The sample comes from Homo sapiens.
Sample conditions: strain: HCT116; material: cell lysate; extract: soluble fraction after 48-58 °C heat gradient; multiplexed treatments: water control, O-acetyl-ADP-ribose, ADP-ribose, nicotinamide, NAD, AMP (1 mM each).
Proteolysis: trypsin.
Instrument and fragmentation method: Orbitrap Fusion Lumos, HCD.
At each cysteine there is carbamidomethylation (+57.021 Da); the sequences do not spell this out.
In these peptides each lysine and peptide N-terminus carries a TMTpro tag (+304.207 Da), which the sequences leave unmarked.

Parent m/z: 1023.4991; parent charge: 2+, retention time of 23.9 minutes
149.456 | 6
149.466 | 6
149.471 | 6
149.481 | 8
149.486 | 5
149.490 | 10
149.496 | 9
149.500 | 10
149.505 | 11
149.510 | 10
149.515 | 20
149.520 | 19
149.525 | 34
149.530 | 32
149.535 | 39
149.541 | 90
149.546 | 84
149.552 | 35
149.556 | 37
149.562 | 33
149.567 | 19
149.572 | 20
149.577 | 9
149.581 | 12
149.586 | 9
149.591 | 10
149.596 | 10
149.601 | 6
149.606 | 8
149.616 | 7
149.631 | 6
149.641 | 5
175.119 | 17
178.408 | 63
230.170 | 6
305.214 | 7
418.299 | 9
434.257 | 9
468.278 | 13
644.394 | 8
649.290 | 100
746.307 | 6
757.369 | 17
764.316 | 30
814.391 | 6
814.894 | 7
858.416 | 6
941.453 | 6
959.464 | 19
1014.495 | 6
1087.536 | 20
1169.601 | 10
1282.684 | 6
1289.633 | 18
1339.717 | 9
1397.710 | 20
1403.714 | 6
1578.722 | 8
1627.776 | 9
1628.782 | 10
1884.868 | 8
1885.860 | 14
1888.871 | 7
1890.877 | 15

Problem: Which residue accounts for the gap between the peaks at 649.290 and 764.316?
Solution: The step is 115.026; asparagine (N) with deamidation has residue mass 115.027 and matches it.

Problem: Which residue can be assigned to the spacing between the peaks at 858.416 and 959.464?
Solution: The spacing comes out at 101.048. That corresponds to threonine (T), residue mass 101.048.

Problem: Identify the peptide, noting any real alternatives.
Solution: YSSDTTPLLN(deam)GSSQDR
How sure: 99%

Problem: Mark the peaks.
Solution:
* 175.12 = y(1)
* 649.29 = y(6)
* 764.32 = y(7)
* 1087.54 = y(10)
* 1289.63 = y(12)
* 1578.72 = y(15)
* 468.28 = b(1)
* 757.37 = b(4)
* 858.42 = b(5)
* 959.46 = b(6)
* 1169.60 = b(8)
* 1282.68 = b(9)
* 1397.71 = b(10)
* 1628.78 = b(13)
* 746.31 = y(7)-H2O
* 941.45 = b(6)-H2O
* 1014.50 = precursor-H2O++
* 305.21 = cleaved tag

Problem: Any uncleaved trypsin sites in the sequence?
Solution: There are none.

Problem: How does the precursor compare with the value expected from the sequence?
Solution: Theoretical m/z 1023.5010; mass error -1.8 ppm.